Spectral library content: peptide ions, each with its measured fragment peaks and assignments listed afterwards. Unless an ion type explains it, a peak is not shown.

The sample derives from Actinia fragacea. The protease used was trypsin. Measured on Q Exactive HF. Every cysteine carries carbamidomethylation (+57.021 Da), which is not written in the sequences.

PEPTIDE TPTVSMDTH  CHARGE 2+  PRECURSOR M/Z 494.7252
peak 110.071 90 (imm(H))
peak 156.076 100 (y1+)
peak 171.112 83 (a2+)
peak 199.107 58 (b2+)
peak 257.123 66 (y2+)
peak 590.220 64 (y5+)
peak 790.334 40 (y7+)
Assignment confidence: 98%

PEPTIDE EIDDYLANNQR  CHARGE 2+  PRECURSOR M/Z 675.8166
peak 136.075 50 (imm(Y))
peak 175.118 19 (y1+)
peak 215.138 99 (a2+)
peak 225.122 20 (b2-H2O+)
peak 243.133 40 (b2+)
peak 455.174 33 (b4-H2O+)
peak 531.261 27 (y4+)
peak 602.297 100 (y5+)
peak 715.380 72 (y6+)
peak 878.446 34 (y7+)
peak 993.468 26 (y8+)
peak 1108.495 65 (y9+)
Assignment confidence: 99%

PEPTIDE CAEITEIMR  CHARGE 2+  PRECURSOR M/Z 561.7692
peak 102.055 17 (imm(E))
peak 104.053 11 (imm(M))
peak 133.042 42 (a1+)
peak 175.118 46 (y1+)
peak 197.128 18 (internal-IT-H2O)
peak 204.079 100 (a2+)
peak 215.138 27 (internal-IT)
peak 232.074 58 (b2+)
peak 243.133 11 (internal-EI)
peak 289.130 11 (y2-NH3+)
peak 306.158 46 (y2+)
peak 361.116 66 (b3+)
peak 419.241 17 (y3+)
peak 548.283 22 (y4+)
peak 649.330 86 (y5+)
peak 762.413 65 (y6+)
peak 873.444 14 (y7-H2O+)
peak 891.456 91 (y7+)
peak 962.491 23 (y8+)
Assignment confidence: 99%

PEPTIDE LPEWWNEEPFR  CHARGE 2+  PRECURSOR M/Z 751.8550
peak 102.055 21 (imm(E))
peak 120.081 59 (imm(F))
peak 159.091 33 (imm(W))
peak 175.118 32 (y1+)
peak 183.148 36 (a2+)
peak 199.107 26 (internal-PE-CO)
peak 211.143 37 (b2+)
peak 227.101 69 (internal-PE)
peak 340.186 24 (b3+)
peak 413.179 22 (internal-PEW)
peak 419.239 51 (y3+)
peak 548.280 27 (y4+)
peak 695.310 28 (y10++)
peak 791.364 57 (y6+)
peak 977.441 90 (y7+)
peak 1163.522 100 (y8+)
peak 1292.563 63 (y9+)
Assignment confidence: 99%